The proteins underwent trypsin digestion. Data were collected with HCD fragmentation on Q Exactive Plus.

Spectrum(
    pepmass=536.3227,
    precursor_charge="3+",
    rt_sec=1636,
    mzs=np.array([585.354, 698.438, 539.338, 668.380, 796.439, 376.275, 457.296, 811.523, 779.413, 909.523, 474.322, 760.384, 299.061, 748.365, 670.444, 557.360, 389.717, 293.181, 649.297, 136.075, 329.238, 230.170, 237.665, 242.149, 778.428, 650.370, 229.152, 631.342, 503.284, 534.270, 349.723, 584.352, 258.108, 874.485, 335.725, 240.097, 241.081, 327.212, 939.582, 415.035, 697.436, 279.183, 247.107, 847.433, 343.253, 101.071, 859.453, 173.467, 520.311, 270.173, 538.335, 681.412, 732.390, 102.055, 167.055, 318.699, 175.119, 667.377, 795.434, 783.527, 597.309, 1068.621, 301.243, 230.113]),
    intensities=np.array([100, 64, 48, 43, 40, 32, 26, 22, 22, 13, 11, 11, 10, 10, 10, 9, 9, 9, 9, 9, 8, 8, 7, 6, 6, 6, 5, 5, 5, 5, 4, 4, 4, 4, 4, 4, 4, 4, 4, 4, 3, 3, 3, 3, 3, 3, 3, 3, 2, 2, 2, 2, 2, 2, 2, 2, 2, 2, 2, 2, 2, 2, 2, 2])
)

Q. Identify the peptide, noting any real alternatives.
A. [+229.1629]-VQQILQEYK[+229.1629]
Est. probability: 0.99

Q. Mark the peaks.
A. 101.071 is imm. Q, 102.055 is imm. E, 136.075 is imm. Y, 230.113 is internal QE-CO, 230.170 is intact tag, 240.097 is internal QE-H2O, 242.149 is internal QI, 258.108 is internal QE, 270.173 is y_2++, 301.243 is a_1, 329.238 is b_1, 376.275 is y_1, 389.717 is y_4-H2O++, 457.296 is b_2, 539.338 is y_2, 557.360 is a_3, 585.354 is b_3, 650.370 is y_3-H2O, 668.380 is y_3, 670.444 is a_4, 681.412 is b_4-NH3, 698.438 is b_4, 778.428 is y_4-H2O, 779.413 is y_4-NH3, 783.527 is a_5, 796.439 is y_4, 811.523 is b_5, 909.523 is y_5, 939.582 is b_6, 1068.621 is b_7

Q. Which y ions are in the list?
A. y1, y2, y3, y4 and y5.

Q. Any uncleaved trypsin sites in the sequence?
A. Missed sites: 0.

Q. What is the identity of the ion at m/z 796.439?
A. Ion y_4 is the peak at m/z 796.439: the last 4 residues (QEYK), charge 1+.